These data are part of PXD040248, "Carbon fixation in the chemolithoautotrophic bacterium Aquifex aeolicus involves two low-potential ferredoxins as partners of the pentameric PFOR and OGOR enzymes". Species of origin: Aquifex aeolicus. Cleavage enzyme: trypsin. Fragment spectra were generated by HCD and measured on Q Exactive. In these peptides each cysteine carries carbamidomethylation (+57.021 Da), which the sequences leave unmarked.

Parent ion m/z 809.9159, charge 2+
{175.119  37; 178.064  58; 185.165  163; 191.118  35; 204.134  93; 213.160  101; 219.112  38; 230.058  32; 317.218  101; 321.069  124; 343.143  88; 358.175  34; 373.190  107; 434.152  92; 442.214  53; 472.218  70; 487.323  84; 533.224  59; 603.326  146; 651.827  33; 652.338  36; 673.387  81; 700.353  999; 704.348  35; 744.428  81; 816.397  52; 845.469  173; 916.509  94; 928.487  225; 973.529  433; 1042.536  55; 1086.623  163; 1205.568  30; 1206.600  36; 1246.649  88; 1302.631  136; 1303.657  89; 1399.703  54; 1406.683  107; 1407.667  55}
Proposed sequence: VICCLGATAGEGILGK (prob. 99%)
PTMs: only the fixed ones
Chemical formula: C68H119N19O22S2
Calculated mass: 1617.8218 Da
Precursor mass error: -2.8 ppm
Bond coverage: 11 of 15
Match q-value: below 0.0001
Source protein: Type-4 uracil-DNA glycosylase (ENJ61_00755, A0A7C5PYJ3)
Measured neutral mass: 1617.817 Da
Peak assignments: {"a2": 185.165, "y2": 204.134, "b2": 213.160, "y3": 317.218, "internal CC": 321.069, "b3": 373.190, "internal ICC": 434.152, "y5": 487.323, "b4": 533.224, "y7": 673.387, "y8": 744.428, "y9": 845.469, "y10": 916.509, "y11": 973.529, "y12": 1086.623, "y13": 1246.649, "b13": 1302.631, "y14": 1406.683}
Likely co-fragmented peptide: AFPPYNPEVPPAYR (2+), giving y1 175.119, b2 219.112, y5 603.326, y8 928.487, y9 1042.536, y12 1399.703